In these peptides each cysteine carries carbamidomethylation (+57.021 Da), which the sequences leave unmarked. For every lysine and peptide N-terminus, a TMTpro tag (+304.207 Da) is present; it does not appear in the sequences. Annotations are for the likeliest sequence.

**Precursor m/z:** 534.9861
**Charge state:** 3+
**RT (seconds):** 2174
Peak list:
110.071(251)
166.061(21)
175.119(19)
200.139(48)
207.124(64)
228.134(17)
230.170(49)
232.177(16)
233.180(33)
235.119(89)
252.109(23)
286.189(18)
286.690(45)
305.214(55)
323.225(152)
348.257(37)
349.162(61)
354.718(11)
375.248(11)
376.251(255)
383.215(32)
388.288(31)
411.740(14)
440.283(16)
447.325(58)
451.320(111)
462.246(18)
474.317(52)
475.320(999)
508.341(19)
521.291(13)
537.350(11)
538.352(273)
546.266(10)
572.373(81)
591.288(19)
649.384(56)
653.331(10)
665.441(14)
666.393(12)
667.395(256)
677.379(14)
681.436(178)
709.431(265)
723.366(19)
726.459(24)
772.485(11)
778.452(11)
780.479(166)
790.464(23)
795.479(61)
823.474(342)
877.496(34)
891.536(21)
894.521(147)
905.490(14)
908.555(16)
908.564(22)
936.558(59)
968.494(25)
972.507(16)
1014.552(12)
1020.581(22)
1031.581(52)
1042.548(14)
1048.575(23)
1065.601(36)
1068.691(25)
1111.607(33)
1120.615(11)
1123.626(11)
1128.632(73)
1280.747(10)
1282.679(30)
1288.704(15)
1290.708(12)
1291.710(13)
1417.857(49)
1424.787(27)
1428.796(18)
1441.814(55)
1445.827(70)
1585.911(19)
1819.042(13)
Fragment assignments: 451.32 -> y1 +K, 538.35 -> y2 +S, 667.40 -> y3 +E, 780.48 -> y4 +L, 894.52 -> y5 +N, 1031.58 -> y6 +H, 1128.63 -> y7 +P, 376.25 -> b1 +A, 475.32 -> b2 +V, 572.37 -> b3 +P, 709.43 -> b4 +H, 823.47 -> b5 +N, 936.56 -> b6 +L, 1065.60 -> b7 +E, 649.38 -> y3-H2O, 877.50 -> y5-NH3, 1014.55 -> y6-NH3, 1111.61 -> y7-NH3, 1048.58 -> b7-NH3, 348.26 -> a1, 447.33 -> a2, 681.44 -> a4, 795.48 -> a5, 908.56 -> a6, 200.14 -> internal NL-CO, 207.12 -> internal PH-CO, 228.13 -> internal NL, 235.12 -> internal PH, 252.11 -> internal HN, 349.16 -> internal PHN, 462.25 -> internal PHNL, 591.29 -> internal PHNLE, 110.07 -> immonium H, 305.21 -> cleaved tag
Candidate sequences:
1. AVPHNLESK, probability 99%
Backbone bonds with an ion: 8 of 8
Observed mass: 1601.936 Da
Peptide ends: one end was not made by the enzyme

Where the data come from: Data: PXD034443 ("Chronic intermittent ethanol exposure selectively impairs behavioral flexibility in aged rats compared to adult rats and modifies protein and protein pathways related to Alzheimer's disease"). Derived from Rattus norvegicus. Sample details: material: hippocampus; time: aged (70 weeks old at start); tmt mix: ethanol gavage and water gavage rats; fraction: 4. The peptides result from digestion with trypsin. Instrument for these spectra: Q Exactive HF.